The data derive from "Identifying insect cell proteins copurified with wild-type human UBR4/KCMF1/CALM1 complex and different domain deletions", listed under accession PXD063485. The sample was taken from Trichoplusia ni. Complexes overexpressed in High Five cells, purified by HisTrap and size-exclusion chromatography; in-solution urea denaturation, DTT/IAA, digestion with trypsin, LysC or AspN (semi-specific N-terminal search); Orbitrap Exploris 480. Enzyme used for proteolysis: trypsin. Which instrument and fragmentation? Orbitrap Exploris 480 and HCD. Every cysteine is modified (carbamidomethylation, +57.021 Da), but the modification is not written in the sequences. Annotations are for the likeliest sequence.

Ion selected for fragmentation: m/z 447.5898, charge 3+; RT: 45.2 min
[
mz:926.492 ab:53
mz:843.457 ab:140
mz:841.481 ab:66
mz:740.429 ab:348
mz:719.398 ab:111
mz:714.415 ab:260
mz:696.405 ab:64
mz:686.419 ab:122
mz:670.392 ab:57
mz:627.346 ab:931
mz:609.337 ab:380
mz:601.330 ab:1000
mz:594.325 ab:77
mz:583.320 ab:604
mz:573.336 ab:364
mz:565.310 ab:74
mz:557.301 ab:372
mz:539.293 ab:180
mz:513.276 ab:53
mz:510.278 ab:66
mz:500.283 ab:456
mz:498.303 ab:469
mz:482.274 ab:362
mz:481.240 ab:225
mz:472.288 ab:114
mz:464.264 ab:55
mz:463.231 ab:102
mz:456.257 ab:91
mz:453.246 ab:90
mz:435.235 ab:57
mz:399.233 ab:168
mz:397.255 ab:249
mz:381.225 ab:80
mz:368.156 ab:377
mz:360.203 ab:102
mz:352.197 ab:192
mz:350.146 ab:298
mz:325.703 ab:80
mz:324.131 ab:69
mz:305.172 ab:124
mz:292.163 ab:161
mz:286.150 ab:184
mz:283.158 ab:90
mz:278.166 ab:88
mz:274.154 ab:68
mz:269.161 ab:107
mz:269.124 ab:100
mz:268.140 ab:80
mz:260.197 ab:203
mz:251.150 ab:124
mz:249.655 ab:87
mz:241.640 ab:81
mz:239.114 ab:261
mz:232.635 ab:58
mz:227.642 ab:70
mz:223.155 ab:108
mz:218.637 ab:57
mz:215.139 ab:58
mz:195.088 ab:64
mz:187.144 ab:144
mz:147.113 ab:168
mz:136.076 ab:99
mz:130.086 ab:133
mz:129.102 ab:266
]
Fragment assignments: y1-H2O (129.102); y1-NH3 (130.086); y1 (147.113); internal LT-CO (187.144); internal LT (215.139); internal HL-CO (223.155); internal TH (239.114); b4-H2O 2+ (241.640); y4 2+ (249.655); internal HL (251.150); y2 (260.197); b2-H2O (268.140); b2-NH3 (269.124); b2 (286.150); b5-H2O 2+ (292.163); y5-H2O 2+ (305.172); internal ETH-H2O (350.146); internal THL (352.197); internal ETH (368.156); b3-H2O (381.225); y3 (397.255); b3 (399.233); a4 (472.288); internal LETH (481.240); b4-H2O (482.274); y4 (498.303); b4 (500.283); a5 (573.336); b5-H2O (583.320); b5 (601.330); y5-H2O (609.337); y5 (627.346); a6 (686.419); b6-H2O (696.405); b6 (714.415); y6 (740.429); y7 (841.481); b7 (843.457); b8-H2O (926.492)
Likeliest peptide: ERLTTLETHLK
Assignment confidence: very high
Other candidates: none close
Mods: none
Calculated monoisotopic mass: 1339.7460 Da
Precursor error: +1.2 ppm
Explained intensity: 80%
Bond coverage: 9 of 10
Source protein: Uncharacterized protein LOC113504913 (LOC113504913, A0A7E5WSE6)
Location: 1559-1569
Organism: Trichoplusia ni
Order not shown by the fragments: E1-R2